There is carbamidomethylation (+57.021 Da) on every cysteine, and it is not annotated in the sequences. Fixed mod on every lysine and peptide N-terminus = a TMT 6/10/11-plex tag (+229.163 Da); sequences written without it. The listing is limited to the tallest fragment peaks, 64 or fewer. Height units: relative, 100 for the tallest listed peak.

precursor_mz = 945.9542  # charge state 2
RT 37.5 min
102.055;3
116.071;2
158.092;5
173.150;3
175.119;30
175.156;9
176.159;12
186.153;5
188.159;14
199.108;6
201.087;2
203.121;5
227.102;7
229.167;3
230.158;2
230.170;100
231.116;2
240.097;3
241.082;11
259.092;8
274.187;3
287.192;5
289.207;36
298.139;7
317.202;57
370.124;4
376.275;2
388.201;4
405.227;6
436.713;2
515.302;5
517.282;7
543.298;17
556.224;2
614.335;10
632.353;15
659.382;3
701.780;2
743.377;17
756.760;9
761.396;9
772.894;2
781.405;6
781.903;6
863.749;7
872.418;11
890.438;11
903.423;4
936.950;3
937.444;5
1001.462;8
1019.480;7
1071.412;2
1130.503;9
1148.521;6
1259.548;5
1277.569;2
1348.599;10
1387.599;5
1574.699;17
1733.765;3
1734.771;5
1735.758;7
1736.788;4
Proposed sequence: SPEAEEEEEQVMVR - near certain
Elemental formula: C75[13C]4H128N19[15N]O31S
Precursor error: +3.1 ppm
Intensity explained: 78%
Cleavages seen: 12 of 13
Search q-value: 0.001
Observed mass: 1889.894 Da
Stretches of unproven order: P2-E3
Fragment assignments: 230.170 is cleaved tag, 317.202 is b1, 289.207 is a1, 175.119 is y1, 1574.699 is y13, 743.377 is b5, 543.298 is b3, 632.353 is y5, 872.418 is b6, 241.082 is internal EE-H2O, 890.438 is y7, 614.335 is b4, 1348.599 is y11, 1130.503 is b8, 761.396 is y6, 259.092 is internal EE, 1001.462 is b7, 227.102 is internal PE, 1019.480 is y8, 298.139 is internal PEA, 405.227 is y3, 1148.521 is y9, 199.108 is internal PE-CO, 158.092 is y1-NH3, 515.302 is a3, 937.444 is precursor-NH3²⁺, 1259.548 is b9, 203.121 is internal VM-CO, 1387.599 is b10, 388.201 is y3-NH3, 102.055 is immonium E, 936.950 is precursor-H2O²⁺, 274.187 is y2, 436.713 is y7-H2O²⁺, 231.116 is internal VM, 201.087 is internal EA, 1277.569 is y10, 556.224 is internal PEAEE

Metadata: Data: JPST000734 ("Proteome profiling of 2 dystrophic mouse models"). The specimen is from Mus musculus. Experimental condition: strain: C57BL/6 background; material: tibialis anterior muscle; health: mixed: healthy and Duchenne muscular dystrophy models; time: 16 weeks of age; multiplexed genotypes: wild type, mdx, mdx52 (3 mice each); fraction: IEF fraction 12. Peptides were produced with trypsin as the protease. Precursors were fragmented using HCD; instrument: Q Exactive.